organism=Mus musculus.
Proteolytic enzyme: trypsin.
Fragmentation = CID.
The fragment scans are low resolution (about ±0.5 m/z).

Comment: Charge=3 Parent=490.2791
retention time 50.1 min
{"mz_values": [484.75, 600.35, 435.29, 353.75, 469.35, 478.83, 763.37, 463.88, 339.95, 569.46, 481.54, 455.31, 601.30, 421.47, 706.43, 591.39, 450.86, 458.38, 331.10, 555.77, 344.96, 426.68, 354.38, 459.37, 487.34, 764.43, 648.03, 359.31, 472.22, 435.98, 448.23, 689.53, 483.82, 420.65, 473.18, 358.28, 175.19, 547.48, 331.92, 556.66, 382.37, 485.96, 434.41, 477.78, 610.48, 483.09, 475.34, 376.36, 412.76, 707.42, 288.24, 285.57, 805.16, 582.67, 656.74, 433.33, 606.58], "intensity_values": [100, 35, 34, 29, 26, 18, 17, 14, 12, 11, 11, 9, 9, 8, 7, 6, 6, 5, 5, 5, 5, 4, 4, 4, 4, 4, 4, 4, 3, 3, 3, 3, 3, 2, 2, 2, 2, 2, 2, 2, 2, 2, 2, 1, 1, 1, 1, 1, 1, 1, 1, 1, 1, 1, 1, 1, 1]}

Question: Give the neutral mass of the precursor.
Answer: 1467.815 Da, where the mass equals 3 times (m/z − 1.00728).

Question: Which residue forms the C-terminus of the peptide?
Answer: It is arginine (R).

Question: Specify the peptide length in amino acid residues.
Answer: 10 residues long.

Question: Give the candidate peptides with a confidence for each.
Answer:
#1 [TMT6plex]-QPNHYLQALR (secure, 99%)

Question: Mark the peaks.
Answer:
  353.75 b(4)++
  358.28 b(1)
  359.31 y(3)
  435.29 b(5)++
  450.86 y(7)++
  455.31 b(2)
  469.35 y(4)-H2O
  487.34 y(4)
  569.46 b(3)
  591.39 b(8)++
  600.35 y(5)
  601.30 y(5) isotope
  648.03 b(9)++
  706.43 b(4)
  707.42 b(4) isotope
  763.37 y(6)
  764.43 y(6) isotope

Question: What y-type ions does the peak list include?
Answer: y3, y4, y5, y6 and y7.

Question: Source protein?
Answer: Copine-6 (Cpne6, Q9Z140), residues 333 to 342.